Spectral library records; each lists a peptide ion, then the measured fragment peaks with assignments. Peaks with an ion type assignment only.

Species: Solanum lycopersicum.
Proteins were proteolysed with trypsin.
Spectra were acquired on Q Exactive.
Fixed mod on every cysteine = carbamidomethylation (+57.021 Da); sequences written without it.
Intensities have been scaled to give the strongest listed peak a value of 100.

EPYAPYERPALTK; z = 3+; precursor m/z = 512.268
129.102:30.0 y1-H2O+
130.086:12.6 y1-NH3+
136.076:100.0 Imm-Y
141.102:4.4 internal AP-CO
147.113:20.6 y1+
169.097:4.8 internal AP
209.092:21.6 b2-H2O+
248.160:11.4 y2+
372.156:6.1 b3-H2O+
489.274:5.5 y8++
537.801:64.0 y9++
573.321:13.4 y10++
579.272:11.4 b10-NH3++
814.476:7.9 y7+
977.540:13.3 y8+
1074.591:10.0 y9+
Probability: 0.99

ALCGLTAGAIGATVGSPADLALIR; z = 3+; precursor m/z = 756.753
133.043:13.8 Imm-C(cam)
157.133:17.5 a2+
173.128:5.4 internal TV-CO
175.119:13.6 y1+
185.128:7.4 b2+
187.144:4.4 internal LT-CO
201.123:8.5 internal TV
215.139:3.9 internal LT
218.060:4.5 internal CG
331.144:4.7 internal LCG
434.767:20.9 y8++
515.267:5.1 b5+
585.412:16.8 y5+
700.436:6.0 y6+
726.363:4.6 b8-H2O+
771.476:7.0 y7+
797.395:4.7 b9-H2O+
815.409:14.4 b9+
868.525:53.6 y8+
955.559:8.4 y9+
1012.578:100.0 y10+
1111.647:15.6 y11+
1212.696:5.6 y12+
Probability: 0.99

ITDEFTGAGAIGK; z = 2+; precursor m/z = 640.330
120.081:14.3 Imm-F
129.102:17.3 y1-H2O+
130.086:9.7 y1-NH3+
147.113:16.4 y1+
186.124:10.7 y2-H2O+
187.144:100.0 a2+
189.087:10.0 internal TD-CO
197.128:14.2 b2-H2O+
204.134:56.1 y2+
215.139:48.8 b2+
217.082:41.6 internal TD
245.077:32.8 internal DE
257.125:15.2 internal GAGA
312.155:23.5 b3-H2O+
317.218:35.6 y3+
330.166:23.1 b3+
346.124:34.3 internal TDE
388.256:15.3 y4+
445.278:39.1 y5+
459.207:11.4 b4+
493.193:11.6 internal TDEF
516.315:17.5 y6+
573.336:66.7 y7+
674.383:94.2 y8+
821.452:60.4 y9+
932.486:11.1 y10-H2O+
950.493:31.6 y10+
1065.521:77.2 y11+
1166.568:46.4 y12+
Probability: 0.99

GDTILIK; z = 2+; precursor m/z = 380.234
129.102:42.9 y1-H2O+
130.086:53.4 y1-NH3+
145.061:29.1 a2+
147.113:100.0 y1+
173.056:29.7 b2+
187.144:39.0 internal TI-CO
189.087:6.1 internal DT-CO
197.129:12.2 internal TI-H2O
199.180:27.4 internal IL-CO
215.139:43.9 internal TI
217.082:4.7 internal DT
227.175:26.2 internal IL
242.187:6.5 y2-H2O+
256.093:10.0 b3-H2O+
260.197:50.8 y2+
274.103:13.1 b3+
328.223:35.3 internal TIL
342.718:14.8 y6-H2O++
369.177:12.4 b4-H2O+
373.281:59.9 y3+
482.260:5.1 b5-H2O+
486.365:24.8 y4+
587.414:28.4 y5+
Probability: 0.99

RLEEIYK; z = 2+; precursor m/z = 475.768
129.102:76.2 y1-H2O+
130.086:49.6 y1-NH3+
136.076:86.3 Imm-Y
147.113:69.0 y1+
310.177:24.3 y2+
399.237:7.4 b3+
500.282:14.9 a4+
528.278:100.0 b4+
613.367:23.0 a5+
641.361:49.0 b5+
776.433:31.2 a6+
804.426:23.5 b6+
Probability: 0.90